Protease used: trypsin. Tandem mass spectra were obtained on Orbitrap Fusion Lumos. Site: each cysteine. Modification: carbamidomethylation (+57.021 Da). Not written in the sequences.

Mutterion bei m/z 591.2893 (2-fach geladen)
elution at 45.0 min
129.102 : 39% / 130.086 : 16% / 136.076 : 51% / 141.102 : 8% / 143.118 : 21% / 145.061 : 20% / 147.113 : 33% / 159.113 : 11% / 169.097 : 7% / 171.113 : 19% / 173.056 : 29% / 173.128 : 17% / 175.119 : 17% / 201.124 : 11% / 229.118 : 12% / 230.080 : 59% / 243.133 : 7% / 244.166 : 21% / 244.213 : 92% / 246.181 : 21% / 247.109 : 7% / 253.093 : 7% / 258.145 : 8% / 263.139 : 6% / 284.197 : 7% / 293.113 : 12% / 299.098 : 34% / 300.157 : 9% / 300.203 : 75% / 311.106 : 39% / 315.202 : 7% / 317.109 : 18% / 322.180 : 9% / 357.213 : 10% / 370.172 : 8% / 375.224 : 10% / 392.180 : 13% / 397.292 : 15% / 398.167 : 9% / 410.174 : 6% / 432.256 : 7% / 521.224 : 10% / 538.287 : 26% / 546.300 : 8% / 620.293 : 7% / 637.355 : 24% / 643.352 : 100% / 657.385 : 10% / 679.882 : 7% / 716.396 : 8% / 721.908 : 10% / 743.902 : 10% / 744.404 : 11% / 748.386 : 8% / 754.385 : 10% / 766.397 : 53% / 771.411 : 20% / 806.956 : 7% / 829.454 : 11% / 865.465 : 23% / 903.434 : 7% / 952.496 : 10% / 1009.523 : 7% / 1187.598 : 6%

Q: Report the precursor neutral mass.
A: In daltons, 1180.564, from (m/z − 1.00728) × 2.

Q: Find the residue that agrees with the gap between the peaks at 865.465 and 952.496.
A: For a gap of 87.031, the match is serine (S), with residue mass 87.032.

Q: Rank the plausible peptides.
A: DGGSVEVYEVK
Confidence: high, 99%

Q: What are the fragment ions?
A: 147.113 -> y1, 246.181 -> y2, 375.224 -> y3, 538.287 -> y4, 637.355 -> y5, 766.397 -> y6, 865.465 -> y7, 952.496 -> y8, 1009.523 -> y9, 173.056 -> b2, 230.080 -> b3, 317.109 -> b4, 129.102 -> y1-H2O, 130.086 -> y1-NH3, 357.213 -> y3-H2O, 748.386 -> y6-H2O, 299.098 -> b4-H2O, 398.167 -> b5-H2O, 145.061 -> a2, 392.180 -> internal EVY, 521.224 -> internal EVYE, 136.076 -> Imm-Y

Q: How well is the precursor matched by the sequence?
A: The calculated m/z is 591.2879, so the error is +2.4 ppm.

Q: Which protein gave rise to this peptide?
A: Nitrogen fixation protein NifU (EHI_049620, A0A8U0WQ51), residues 264 to 274.

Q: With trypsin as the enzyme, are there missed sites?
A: None.